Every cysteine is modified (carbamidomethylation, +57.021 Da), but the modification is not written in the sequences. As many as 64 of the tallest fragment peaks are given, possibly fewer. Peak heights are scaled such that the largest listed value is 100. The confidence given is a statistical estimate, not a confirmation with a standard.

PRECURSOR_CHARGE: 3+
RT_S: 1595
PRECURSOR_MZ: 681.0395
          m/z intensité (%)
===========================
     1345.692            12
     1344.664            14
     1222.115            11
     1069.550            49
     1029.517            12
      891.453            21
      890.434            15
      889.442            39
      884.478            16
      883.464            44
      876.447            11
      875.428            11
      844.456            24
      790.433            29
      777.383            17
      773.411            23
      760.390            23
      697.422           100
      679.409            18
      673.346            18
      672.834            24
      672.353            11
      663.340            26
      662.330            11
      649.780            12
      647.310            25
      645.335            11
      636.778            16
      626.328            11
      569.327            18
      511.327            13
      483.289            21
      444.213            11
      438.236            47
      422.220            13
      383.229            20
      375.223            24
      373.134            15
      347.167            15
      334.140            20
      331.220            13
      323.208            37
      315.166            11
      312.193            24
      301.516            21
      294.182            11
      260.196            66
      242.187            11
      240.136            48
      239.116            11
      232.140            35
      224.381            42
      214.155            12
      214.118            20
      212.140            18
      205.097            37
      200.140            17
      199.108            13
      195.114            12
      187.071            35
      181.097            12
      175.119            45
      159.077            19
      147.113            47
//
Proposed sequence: FGEKPTLAKGEGEPPKDLK
Estimated confidence: very strong
Backbone bonds with an ion: 10 of 18 | From protein: Peptidyl-prolyl cis-trans isomerase (OGH68_06850, A0ABY6I2K7) | Position in protein: 46-64 | Organism: Streptomyces peucetius | Neutral mass: 2040.097 Da
Ions assigned:
y1 147.113
y2 260.196
y3 375.223
y6 697.422
y10 1069.550
y15^2+ 790.433
b2 205.097
b3 334.140
b7 773.411
b8 844.456
b13 1344.664
b13^2+ 672.834
b17^2+ 891.453
y2-18 242.187
y6-18 679.409
y12-17^2+ 626.328
internal PTL-18 294.182
internal PTL 312.193
internal GEK 315.166
internal PPK 323.208
internal GEGE 373.134
internal PTLA 383.229
internal PPKD 438.236

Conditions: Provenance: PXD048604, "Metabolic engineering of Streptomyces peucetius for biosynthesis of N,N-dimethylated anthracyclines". Sample source (organism): Streptomyces peucetius subsp. caesius. The peptides result from digestion with trypsin. Instrument = Q Exactive HF; fragmentation = HCD.